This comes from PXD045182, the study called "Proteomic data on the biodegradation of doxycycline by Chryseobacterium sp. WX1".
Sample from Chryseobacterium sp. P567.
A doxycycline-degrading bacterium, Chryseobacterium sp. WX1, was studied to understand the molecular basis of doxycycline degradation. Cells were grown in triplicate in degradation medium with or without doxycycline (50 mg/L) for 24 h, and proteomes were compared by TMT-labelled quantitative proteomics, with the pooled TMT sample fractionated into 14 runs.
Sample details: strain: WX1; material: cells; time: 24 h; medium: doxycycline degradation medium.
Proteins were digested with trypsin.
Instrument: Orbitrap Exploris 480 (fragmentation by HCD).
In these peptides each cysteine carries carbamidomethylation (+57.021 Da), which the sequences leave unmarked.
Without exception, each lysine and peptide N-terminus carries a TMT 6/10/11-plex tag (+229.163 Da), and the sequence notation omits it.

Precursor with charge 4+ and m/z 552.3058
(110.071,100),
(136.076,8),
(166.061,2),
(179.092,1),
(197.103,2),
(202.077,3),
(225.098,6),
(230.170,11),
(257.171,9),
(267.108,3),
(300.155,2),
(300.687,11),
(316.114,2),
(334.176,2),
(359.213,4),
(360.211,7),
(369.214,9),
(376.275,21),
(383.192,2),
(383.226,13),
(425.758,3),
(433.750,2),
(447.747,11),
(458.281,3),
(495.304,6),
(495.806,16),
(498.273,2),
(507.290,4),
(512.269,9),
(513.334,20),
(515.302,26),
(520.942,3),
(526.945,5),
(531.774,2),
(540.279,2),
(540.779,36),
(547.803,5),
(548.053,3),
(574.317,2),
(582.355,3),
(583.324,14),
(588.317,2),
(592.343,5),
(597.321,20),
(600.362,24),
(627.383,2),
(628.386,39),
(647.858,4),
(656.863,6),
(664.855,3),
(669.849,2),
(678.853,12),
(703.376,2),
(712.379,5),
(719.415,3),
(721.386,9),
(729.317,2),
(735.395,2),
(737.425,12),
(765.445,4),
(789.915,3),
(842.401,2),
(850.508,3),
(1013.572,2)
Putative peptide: EVGIHEEGIYIHSHK (very strong)
Mods: only the fixed ones
Formula: C94[13C]8H158N24[15N]2O28
Backbone bonds with an ion: 14 of 14
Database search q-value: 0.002
Observed mass: 2205.194 Da
Order taken from the database: none
Identified fragments:
- 110.071: immonium H
- 628.386: b4+
- 540.779: b8++
- 515.302: b3+
- 600.362: y3+
- 376.275: y1+
- 597.321: b9++
- 513.334: y2+
- 383.226: b5++
- 737.425: y4+
- 678.853: b10++
- 230.170: tag ion
- 300.687: y3++
- 447.747: b6++
- 257.171: y2++
- 512.269: b7++
- 721.386: y10++
- 369.214: y4++
- 136.076: immonium Y
- 360.211: y4-H2O++
- 656.863: y9++
- 225.098: internal HS
- 712.379: y10-H2O++
- 592.343: y8++
- 526.945: y11+++
- 547.803: parent-H2O++++
- 507.290: y6++
- 359.213: b1+
- 647.858: y9-H2O++
- 765.445: b5+
- 425.758: y5++
- 458.281: b2+
- 719.415: y4-H2O+
- 850.508: y5+
- 548.053: parent-NH3++++
- 582.355: y3-H2O+
- 789.915: y11++
- 267.108: internal HE
- 735.395: b11++
- 316.114: internal EEG
- 588.317: b9-H2O++
- 1013.572: y6+
- 669.849: b10-H2O++
- 300.155: internal EGI
- 197.103: internal HS-CO
- 334.176: internal GIY
- 531.774: b8-H2O++